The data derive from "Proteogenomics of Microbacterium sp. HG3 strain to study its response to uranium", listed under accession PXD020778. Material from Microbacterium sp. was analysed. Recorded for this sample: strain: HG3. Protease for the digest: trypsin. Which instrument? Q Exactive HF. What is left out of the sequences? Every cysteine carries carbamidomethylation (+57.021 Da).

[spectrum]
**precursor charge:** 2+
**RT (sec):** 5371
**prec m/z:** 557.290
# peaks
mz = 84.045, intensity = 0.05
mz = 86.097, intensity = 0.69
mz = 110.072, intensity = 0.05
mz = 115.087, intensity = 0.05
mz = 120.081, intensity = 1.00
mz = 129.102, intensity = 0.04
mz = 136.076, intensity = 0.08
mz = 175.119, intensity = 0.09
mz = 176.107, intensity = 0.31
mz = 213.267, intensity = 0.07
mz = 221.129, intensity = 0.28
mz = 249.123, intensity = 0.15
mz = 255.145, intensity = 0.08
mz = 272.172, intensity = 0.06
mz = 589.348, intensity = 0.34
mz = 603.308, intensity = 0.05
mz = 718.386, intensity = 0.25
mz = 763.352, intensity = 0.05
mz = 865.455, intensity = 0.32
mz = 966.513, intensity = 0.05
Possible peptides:
* FTFEGFLPR | high, 99%
Modifications: none
Chemical formula: C55H76N12O13
Calculated monoisotopic mass: 1112.5655 Da
Bond coverage: 6 of 8
Measured neutral mass: 1112.565 Da
Matched peaks: {"y1 +R": 175.119, "y2 +P": 272.172, "y5 +GFL": 589.348, "y6 +E": 718.386, "y7 +F": 865.455, "y8 +T": 966.513, "b2 +FT": 249.123, "y2-NH3": 255.145, "a2": 221.129, "immonium E-H2O": 84.045, "immonium L/I": 86.097, "immonium F": 120.081}